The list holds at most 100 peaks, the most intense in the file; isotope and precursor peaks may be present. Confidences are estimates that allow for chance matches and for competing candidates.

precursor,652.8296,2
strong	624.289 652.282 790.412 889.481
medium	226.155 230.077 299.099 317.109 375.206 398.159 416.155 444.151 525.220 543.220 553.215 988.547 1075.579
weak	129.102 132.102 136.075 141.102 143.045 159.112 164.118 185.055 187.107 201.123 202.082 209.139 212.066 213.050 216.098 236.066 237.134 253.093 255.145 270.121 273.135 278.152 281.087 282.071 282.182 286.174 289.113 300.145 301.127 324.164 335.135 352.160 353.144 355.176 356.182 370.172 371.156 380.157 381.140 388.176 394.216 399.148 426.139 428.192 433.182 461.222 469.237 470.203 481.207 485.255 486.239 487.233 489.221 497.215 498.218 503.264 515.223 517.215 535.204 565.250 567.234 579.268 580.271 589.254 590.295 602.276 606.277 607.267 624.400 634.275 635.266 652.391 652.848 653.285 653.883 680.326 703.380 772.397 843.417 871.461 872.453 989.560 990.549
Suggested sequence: DNSVVSLSQPKM (99%)
Mass error: +0.3 ppm
Protein match: Transitional endoplasmic reticulum ATPase (VCP, P55072)
Position in protein: 35-46
Protein's organism: Homo sapiens
Precursor neutral mass: 1303.645 Da
Residues the ladder does not order: D1-N2, K11-M12
Fragment ions: y2 at 278.152, y3 at 375.206, y4 at 503.264, y5 at 590.295, y6 at 703.380, y7 at 790.412, y8 at 889.481, y9 at 988.547, y10 at 1075.579, b2 at 230.077, b3 at 317.109, b6 at 602.276, y4-H2O at 485.255, y4-NH3 at 486.239, y7-H2O at 772.397, y8-NH3 at 872.453, b2-H2O at 212.066, b2-NH3 at 213.050, b3-H2O at 299.099, b4-NH3 at 399.148, b5-NH3 at 498.218, a2 at 202.082, a3 at 289.113, internal SV-CO at 159.112, internal SV at 187.107, internal SL at 201.123, internal SQ at 216.098, internal PK at 226.155, internal SVV at 286.174

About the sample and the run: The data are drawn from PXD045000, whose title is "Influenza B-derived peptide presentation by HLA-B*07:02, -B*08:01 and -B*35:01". The sample is from Homo sapiens. Sample details: strain: C1R.B*07:02; material: B-lymphoblastoid cells; genotype: transfected with HLA-B*07:02; treatment: uninfected; extract: HLA class I peptides immunopurified with W6/32 antibody; fraction: pool 5. No protease step here; the peptides were measured undigested. Which instrument? Q Exactive.